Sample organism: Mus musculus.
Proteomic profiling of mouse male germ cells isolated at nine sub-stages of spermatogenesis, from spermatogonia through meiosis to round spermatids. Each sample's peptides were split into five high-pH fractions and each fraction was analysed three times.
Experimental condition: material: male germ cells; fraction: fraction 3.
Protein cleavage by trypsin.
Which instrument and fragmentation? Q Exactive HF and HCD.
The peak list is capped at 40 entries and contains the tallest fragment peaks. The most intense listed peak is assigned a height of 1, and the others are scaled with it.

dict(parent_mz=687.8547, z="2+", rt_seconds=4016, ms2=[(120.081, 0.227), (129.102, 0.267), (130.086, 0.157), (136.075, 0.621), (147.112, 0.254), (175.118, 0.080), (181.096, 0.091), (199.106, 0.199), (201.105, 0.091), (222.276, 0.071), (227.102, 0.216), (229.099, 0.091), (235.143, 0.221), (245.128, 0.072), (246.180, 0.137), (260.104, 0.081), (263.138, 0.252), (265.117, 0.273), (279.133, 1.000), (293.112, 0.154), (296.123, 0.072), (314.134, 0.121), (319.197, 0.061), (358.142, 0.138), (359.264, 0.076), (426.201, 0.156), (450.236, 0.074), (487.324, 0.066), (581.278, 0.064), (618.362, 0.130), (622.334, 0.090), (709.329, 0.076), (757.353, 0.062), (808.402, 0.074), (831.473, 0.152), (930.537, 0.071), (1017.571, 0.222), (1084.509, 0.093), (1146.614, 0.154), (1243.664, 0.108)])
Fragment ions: 147.112 = y1 +K, 246.180 = y2 +V, 359.264 = y3 +I, 487.324 = y4 +Q, 618.362 = y5 +M, 831.473 = y7 +NV, 930.537 = y8 +V, 1017.571 = y9 +S, 1146.614 = y10 +E, 1243.664 = y11 +P, 622.334 = y11^2+, 229.099 = b2 +MP, 358.142 = b3 +E, 757.353 = b7, 129.102 = y1-H2O, 130.086 = y1-NH3, 201.105 = a2, 296.123 = PES-H2O internal, 314.134 = PES internal
Putative IDs:
1) MPESVNVMQIVK	almost certain, 99%
PTMs: none
Chemical formula: C59H103N15O18S2
Calculated mass: 1373.7047 Da
Precursor error: -7.2 ppm
Intensity explained: 37%
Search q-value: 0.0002
Protein match: Regulatory-associated protein of mTOR (Rptor, Q8K4Q0)
Organism: Mus musculus
Precursor neutral mass: 1373.695 Da
Residues the ladder does not order: N6-V7